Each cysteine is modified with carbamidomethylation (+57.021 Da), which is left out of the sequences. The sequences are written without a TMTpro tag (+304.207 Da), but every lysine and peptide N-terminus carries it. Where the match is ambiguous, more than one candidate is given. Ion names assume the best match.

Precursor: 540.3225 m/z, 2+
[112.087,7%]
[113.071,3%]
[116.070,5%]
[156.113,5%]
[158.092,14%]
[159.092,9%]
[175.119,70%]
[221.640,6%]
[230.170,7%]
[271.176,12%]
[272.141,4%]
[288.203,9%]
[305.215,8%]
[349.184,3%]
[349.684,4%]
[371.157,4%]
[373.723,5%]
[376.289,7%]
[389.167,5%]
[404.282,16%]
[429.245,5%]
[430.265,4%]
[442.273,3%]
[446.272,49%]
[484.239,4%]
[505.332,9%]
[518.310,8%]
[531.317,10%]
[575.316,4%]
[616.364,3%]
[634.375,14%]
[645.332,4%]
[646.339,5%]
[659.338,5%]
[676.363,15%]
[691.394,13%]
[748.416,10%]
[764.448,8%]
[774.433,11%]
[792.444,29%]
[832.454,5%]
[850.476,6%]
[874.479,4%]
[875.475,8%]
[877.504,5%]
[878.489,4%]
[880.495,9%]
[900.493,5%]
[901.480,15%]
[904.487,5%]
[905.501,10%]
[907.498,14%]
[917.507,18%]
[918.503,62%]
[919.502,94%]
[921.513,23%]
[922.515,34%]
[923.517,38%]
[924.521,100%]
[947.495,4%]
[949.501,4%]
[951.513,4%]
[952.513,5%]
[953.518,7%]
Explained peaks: {"y1 +R": 175.119, "y2 +I": 288.203, "y4 +GT": 446.272, "y5 +E": 575.316, "y6 +T": 676.363, "b1 +V": 404.282, "b2 +T": 505.332, "b3 +E": 634.375, "b4 +G": 691.394, "b5 +T": 792.444, "y1-17": 158.092, "y2-17": 271.176, "y4-17": 429.245, "y6-17": 659.338, "b3-18": 616.364, "b5-18": 774.433, "a1": 376.289, "a5": 764.448, "p-18^2+": 531.317, "int. TEGT": 389.167, "R-17 immonium": 112.087, "cleaved tag": 305.215}
Top candidate: VTEGTIR
ID confidence: 0.99
Modifications: only the fixed ones | Chemical formula: C40[13C]7H83N11[15N]2O15 | Theoretical neutral mass: 1078.6307 Da | Precursor error: -0.2 ppm | Explained intensity: 36% | From protein: Band 4.1-like protein 2 (EPB41L2, O43491) | Location: 762-768 | Taxon: Homo sapiens | Order not shown by the fragments: none

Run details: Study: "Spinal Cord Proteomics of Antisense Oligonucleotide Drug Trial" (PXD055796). Biological source: Homo sapiens. The sample: run type: fraction series; material: spinal cord tissue; extract: high-pH reversed-phase peptide fraction; fraction: 60. The digestion used trypsin. Measured on Orbitrap Astral (HCD).